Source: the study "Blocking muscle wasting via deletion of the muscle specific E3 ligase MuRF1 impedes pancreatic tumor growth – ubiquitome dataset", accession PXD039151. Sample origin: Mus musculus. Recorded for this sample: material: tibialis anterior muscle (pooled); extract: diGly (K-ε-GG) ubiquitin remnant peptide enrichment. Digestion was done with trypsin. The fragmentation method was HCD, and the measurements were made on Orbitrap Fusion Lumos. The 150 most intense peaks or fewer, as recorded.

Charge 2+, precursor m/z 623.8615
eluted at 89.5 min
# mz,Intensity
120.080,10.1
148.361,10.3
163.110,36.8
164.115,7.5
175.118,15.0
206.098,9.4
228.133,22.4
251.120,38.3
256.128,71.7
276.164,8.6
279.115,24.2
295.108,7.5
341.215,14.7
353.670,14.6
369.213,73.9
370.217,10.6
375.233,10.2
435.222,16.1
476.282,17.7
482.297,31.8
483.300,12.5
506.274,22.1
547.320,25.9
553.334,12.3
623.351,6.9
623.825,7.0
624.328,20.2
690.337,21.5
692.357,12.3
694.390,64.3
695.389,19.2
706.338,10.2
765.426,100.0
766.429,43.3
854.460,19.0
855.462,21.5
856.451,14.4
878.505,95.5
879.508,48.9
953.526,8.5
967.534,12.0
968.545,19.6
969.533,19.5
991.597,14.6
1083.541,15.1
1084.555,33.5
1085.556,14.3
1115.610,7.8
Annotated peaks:
175.118 → y1
476.282 → y4
547.320 → y5
694.390 → y6
765.426 → y7
878.505 → y8
991.597 → y9
256.128 → b2
369.213 → b3
482.297 → b4
553.334 → b5
228.133 → a2
341.215 → a3
120.080 → Imm-F
370.217 → b3 M+1
483.300 → b4 M+1
695.389 → y6 M+1
766.429 → y7 M+1
879.508 → y8 M+1
Interpretation: [Formyl]-NIILAFASTLR
Chance of being right: 0.90
Competing matches: none in contention
Mods: formylation on the N-terminus
Elemental formula: C57H95N15O16
Calculated mass: 1245.7081 Da
Intensity explained: 60%
Bonds covered: 7 of 10
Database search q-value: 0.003
Neutral mass: 1245.708 Da
Order not shown by the fragments: N1-I2, S8-L10